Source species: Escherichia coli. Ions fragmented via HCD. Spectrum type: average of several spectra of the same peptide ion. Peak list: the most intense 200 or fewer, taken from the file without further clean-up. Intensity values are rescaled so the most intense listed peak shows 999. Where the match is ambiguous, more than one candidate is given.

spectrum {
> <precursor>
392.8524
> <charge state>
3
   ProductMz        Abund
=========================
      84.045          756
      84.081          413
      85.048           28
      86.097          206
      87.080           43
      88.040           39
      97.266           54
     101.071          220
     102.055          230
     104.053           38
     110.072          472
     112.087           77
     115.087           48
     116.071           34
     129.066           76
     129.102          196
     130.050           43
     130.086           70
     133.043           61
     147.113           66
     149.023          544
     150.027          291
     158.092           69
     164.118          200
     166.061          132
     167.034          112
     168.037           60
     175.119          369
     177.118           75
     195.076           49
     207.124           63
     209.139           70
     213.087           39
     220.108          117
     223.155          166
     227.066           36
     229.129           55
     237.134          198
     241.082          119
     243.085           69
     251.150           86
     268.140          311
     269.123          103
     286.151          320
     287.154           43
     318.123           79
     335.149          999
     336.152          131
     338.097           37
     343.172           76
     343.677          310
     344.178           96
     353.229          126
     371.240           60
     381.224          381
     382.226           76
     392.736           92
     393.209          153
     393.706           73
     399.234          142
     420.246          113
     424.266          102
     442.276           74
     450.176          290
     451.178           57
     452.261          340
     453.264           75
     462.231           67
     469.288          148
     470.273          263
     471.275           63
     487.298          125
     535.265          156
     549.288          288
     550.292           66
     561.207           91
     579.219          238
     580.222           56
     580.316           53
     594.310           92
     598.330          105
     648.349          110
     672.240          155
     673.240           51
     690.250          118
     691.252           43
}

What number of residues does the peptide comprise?
Peptide length = 9 residues.

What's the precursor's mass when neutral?
The expression (m/z − 1.00728) × 3 evaluates to 1175.535 Da.

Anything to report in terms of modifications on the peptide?
Yes, it bears carbamidomethylation on C8.

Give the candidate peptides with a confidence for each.
ERIAQEDC(cam)R - 99%

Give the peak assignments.
335.149 (y2); 84.045 (immonium E-H2O); 381.224 (b3-H2O); 175.119 (y1); 452.261 (b4-H2O); 286.151 (b2); 268.140 (b2-H2O); 450.176 (y3); 470.273 (b4); 579.219 (y4); 102.055 (a1); 101.071 (immonium Q); 86.097 (immonium L/I); 469.288 (internal RIAQ); 399.234 (b3); 336.152 (y2 13C); 690.250 (y5-NH3); 598.330 (b5); 269.123 (b2-NH3); 561.207 (y4-H2O); 318.123 (y2-NH3); 112.087 (immonium R-NH3); 382.226 (b3-H2O 13C); 453.264 (b4-H2O 13C); 442.276 (a4); 158.092 (y1-NH3); 471.275 (b4 13C); 133.043 (immonium C(cam)); 371.240 (a3); 451.178 (y3 13C); 580.222 (y4 13C); 580.316 (b5-H2O); 287.154 (b2 13C); 691.252 (y5-NH3 13C); 88.040 (immonium D); 85.048 (immonium E-H2O 13C)

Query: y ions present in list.
y1, y2, y3 and y4.

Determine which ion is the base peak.
That's y2 at m/z 335.149, in other words the last 2 residues (CR), charge 1+.